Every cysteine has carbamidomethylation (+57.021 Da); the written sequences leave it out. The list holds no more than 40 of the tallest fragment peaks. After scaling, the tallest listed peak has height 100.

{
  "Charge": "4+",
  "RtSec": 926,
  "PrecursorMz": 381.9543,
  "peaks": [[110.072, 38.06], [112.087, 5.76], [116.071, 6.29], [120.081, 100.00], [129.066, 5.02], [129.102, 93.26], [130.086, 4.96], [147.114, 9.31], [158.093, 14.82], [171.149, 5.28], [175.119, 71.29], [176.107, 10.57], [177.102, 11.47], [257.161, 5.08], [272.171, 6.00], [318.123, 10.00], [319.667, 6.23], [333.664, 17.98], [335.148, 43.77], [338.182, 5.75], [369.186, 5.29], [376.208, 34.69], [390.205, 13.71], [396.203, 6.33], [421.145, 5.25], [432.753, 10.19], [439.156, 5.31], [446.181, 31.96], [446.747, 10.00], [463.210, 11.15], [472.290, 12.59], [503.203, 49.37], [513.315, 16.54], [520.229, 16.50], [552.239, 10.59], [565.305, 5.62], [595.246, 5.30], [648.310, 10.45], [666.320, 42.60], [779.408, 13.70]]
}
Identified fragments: 175.12 y(1) +R; 335.15 y(2) +C; 463.21 y(3) +Q; 520.23 y(4) +G; 666.32 b(6); 333.66 b(6)(2+); 779.41 b(7) +I; 390.21 b(7)(2+); 446.75 b(8)(2+) +I; 158.09 y(1)-NH3; 318.12 y(2)-NH3; 446.18 y(3)-NH3; 503.20 y(4)-NH3; 648.31 b(6)-H2O; 439.16 EGDH internal; 110.07 Imm-H; 112.09 Imm-R-NH3
Top hit: VKEGDHIIIGQCR - 50% / VKEGDHLIIGQCR - 50%
The I/L forms fit the peaks equally well.
Measured neutral mass: 1523.788 Da

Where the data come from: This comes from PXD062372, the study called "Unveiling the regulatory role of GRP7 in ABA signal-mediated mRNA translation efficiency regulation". The sample analysed here came from Arabidopsis thaliana. Conditions of this sample: material: seedlings, 3 days old; strain: Col-0; genotype: pACTIN2::FLAG-eL18y transgenic; extract: anti-FLAG immunoprecipitate; method: in-gel digest, nanoLC-MS/MS Q Exactive. The proteins had been digested by trypsin. The experiment used HCD for fragmentation.